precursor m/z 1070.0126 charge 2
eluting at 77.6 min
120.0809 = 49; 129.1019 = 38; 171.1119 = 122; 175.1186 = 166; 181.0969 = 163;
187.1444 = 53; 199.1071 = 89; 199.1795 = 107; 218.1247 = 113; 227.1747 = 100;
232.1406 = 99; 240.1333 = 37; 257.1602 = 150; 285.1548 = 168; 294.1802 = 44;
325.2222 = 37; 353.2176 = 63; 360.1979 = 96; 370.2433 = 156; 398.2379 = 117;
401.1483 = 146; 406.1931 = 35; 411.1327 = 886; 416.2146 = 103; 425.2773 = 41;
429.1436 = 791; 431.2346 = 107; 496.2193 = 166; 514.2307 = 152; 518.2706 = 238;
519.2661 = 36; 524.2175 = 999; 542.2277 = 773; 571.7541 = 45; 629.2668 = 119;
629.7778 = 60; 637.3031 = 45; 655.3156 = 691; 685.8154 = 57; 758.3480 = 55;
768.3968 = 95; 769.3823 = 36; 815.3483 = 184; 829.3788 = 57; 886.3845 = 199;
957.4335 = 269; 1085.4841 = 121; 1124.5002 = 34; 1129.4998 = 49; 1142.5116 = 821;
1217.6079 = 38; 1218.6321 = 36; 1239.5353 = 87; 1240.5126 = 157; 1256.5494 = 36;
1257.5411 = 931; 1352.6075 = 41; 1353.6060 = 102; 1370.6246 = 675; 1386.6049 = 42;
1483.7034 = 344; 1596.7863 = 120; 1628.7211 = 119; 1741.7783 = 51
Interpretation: GGGLLIGGQAWNWASQHGSDK
Confidence: strong
Runners-up: -
Chemical formula: C94H139N29O29 | Monoisotopic mass: 2138.0293 Da | Backbone bonds with an ion: 9 of 20 | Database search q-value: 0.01 | Source protein: TRPM8 channel-associated factor 2 (Tcaf2, Q921K8) | Residues: 146-166 | Measured neutral mass: 2138.011 Da
Matched peaks: y1-H2O at 129.1019, a4 at 257.1602, b4 at 285.1548, a5 at 370.2433, b5 at 398.2379, y4 at 406.1931, y7 at 758.3480, y8 at 829.3788, y10 at 1129.4998, y12 at 1386.6049, b16 at 1596.7863, y15 at 1628.7211, y16 at 1741.7783

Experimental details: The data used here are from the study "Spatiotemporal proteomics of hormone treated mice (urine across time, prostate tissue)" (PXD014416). This one is from Mus musculus. The sample: material: prostate; treatment: untreated; time: 8 weeks. Digestion: trypsin. Instrument: Q Exactive, HCD.